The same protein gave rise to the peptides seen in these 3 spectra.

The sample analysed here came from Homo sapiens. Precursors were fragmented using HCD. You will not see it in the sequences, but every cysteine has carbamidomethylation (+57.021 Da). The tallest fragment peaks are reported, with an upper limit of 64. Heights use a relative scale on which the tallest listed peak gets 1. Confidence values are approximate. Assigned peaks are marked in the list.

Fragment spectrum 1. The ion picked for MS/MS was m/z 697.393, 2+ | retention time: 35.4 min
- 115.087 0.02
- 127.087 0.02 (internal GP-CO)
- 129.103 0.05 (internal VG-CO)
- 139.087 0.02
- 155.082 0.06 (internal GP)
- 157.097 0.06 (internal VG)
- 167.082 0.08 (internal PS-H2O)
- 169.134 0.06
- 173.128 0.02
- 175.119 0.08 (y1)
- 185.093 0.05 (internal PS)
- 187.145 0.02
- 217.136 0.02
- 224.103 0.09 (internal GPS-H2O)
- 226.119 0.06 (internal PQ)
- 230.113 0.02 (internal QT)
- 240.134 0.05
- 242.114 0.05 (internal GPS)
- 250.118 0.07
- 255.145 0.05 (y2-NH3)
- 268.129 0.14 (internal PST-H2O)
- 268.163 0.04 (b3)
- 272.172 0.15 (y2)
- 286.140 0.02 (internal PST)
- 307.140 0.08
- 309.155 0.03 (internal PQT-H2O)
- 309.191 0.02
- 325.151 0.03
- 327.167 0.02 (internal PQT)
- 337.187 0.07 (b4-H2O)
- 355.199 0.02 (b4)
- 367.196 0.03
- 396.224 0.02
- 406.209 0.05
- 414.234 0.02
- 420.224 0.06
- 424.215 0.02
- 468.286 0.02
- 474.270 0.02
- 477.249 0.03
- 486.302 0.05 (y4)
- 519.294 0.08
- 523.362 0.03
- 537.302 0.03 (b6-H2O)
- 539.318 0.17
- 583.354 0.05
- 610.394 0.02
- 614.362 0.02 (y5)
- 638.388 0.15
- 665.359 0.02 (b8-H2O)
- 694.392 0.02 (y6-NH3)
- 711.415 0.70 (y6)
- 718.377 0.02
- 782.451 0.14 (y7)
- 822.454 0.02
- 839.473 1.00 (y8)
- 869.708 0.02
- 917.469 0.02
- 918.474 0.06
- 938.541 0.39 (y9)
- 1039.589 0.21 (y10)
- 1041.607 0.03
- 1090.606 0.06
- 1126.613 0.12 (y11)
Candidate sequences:
#1 LGPSTVGAPQTLPR | 99%

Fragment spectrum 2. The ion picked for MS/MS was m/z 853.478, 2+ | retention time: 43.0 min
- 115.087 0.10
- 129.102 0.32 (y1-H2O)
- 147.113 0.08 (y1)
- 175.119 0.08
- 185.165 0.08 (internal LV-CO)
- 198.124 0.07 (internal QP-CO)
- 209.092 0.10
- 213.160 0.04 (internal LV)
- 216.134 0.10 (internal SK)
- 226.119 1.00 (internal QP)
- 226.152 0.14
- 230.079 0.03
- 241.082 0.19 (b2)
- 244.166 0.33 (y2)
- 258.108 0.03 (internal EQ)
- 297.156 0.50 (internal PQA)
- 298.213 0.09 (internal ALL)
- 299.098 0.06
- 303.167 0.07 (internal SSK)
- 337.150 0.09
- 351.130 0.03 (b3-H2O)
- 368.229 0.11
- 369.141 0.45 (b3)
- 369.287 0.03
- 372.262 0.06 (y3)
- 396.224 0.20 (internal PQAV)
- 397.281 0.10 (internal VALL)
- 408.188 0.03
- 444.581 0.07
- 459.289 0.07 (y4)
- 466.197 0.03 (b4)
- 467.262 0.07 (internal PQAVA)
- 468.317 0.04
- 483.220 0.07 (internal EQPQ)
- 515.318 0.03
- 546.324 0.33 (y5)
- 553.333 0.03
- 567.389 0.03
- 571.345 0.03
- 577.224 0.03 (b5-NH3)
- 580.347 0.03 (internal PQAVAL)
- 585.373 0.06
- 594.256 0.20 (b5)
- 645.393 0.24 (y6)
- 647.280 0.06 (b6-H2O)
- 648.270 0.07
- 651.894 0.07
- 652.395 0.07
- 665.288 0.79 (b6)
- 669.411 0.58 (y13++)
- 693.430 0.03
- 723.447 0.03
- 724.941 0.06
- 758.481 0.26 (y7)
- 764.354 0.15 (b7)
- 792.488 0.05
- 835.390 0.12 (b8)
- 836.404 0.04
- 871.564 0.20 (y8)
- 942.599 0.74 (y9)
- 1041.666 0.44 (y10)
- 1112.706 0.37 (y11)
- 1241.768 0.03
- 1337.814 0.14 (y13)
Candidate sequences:
#1 [Gln->pyro-Glu]-QEQPQAVALLVSSKPK | 99%

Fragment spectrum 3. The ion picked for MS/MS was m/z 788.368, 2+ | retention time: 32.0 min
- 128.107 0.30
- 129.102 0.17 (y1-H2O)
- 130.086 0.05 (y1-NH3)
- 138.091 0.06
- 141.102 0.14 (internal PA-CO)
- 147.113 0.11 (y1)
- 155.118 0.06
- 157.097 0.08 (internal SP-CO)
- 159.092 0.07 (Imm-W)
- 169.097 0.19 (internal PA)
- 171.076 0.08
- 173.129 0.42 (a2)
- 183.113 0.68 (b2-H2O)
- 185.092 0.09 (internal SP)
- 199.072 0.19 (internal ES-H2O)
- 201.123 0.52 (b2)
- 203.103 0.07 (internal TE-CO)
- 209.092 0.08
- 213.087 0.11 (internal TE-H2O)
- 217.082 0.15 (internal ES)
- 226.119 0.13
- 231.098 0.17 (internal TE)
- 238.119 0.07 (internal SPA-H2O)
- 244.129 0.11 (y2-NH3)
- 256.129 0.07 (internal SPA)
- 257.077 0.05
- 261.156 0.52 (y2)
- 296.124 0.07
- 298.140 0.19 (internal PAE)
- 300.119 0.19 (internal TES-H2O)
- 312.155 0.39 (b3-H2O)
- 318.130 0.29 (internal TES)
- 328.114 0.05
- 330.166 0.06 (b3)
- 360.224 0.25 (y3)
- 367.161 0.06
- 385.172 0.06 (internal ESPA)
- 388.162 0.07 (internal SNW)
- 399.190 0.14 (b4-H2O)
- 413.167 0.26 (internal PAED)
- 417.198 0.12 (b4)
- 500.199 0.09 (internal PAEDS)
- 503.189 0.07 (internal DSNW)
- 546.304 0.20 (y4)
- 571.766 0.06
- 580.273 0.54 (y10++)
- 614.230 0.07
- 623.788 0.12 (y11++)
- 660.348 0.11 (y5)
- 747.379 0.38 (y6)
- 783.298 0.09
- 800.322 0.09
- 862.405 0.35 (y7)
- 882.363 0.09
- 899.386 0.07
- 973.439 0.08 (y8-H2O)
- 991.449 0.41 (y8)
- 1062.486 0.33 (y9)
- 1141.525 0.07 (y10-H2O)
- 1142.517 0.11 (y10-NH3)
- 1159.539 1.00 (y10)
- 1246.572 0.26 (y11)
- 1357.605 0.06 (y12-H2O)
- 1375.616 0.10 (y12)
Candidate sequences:
#1 VTESPAEDSNWVNK | 99%

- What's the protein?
  Omega-hydroxyceramide transacylase (PNPLA1, Q8N8W4).

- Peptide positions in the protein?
  LGPSTVGAPQTLPR (427-440), QEQPQAVALLVSSKPK (457-472), VTESPAEDSNWVNK (489-502).

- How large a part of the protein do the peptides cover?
  8% of the sequence (44 out of 532 residues).